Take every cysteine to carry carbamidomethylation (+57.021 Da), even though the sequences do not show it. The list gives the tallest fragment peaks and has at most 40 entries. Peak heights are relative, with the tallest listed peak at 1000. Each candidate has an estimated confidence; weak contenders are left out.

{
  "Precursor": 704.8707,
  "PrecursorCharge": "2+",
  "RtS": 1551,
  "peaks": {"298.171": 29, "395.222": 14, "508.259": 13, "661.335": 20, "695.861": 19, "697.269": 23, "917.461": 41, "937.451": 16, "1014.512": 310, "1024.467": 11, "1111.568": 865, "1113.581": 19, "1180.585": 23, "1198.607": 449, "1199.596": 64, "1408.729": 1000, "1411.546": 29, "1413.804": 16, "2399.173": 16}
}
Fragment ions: y9 917.461, y10 +P 1014.512, y11 +P 1111.568, y12 +S 1198.607, b3 +PIS 298.171, b4 +P 395.222, y12-H2O 1180.585, prec-H2O++ 695.861, prec 1408.729
Match: PISPPGSELAAVDR, probability 0.90
Modified residues: none; Molecular formula: C61H101N17O21; Monoisotopic mass: 1407.7358 Da; Matched intensity: 92%; Bonds covered: 4 of 13; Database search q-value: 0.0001; Protein: Tubulin alpha chain (PDIGIT_LOCUS4591, A0A9W4UB85); Position in protein: 361-374; Neutral mass: 1407.727 Da; Order not shown by the fragments: P1-I2, G6-R14

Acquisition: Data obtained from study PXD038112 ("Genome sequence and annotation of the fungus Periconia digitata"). The sample was sourced from Periconia digitata. The sample: strain: Y3 (CNCM I-4278); material: mycelium. Enzymatic digestion was performed using trypsin. The spectra were recorded on timsTOF Pro.